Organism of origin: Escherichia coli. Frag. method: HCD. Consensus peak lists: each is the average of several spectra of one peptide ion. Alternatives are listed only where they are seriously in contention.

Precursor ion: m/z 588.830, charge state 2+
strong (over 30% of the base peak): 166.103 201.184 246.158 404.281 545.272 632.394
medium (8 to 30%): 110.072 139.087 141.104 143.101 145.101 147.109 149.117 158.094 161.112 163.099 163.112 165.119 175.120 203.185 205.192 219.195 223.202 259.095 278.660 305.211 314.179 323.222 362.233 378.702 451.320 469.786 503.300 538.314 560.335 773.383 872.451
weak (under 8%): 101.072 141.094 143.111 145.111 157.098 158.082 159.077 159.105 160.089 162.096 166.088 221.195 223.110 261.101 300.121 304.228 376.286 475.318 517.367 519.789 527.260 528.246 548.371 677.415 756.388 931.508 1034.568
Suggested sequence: (itraq8)-VIDPSDAR
How sure: high
Calculated mass: 1175.6453 Da | Explained intensity: 38% | Bonds covered: 5 of 7 | Source protein: Endoglucanase (bcsZ, P37651) | Order not fixed by the main ion series: P4-D6
Assigned peaks:
m/z 158.094: y1-NH3+
m/z 175.120: y1+
m/z 246.158: y2+
m/z 300.121: int(DPS)
m/z 305.211: whole tag
m/z 376.286: a1+
m/z 404.281: b1+
m/z 517.367: b2+
m/z 527.260: y5-H2O+
m/z 528.246: y5-NH3+
m/z 545.272: y5+
m/z 632.394: b3+
m/z 773.383: y7+
m/z 931.508: b6+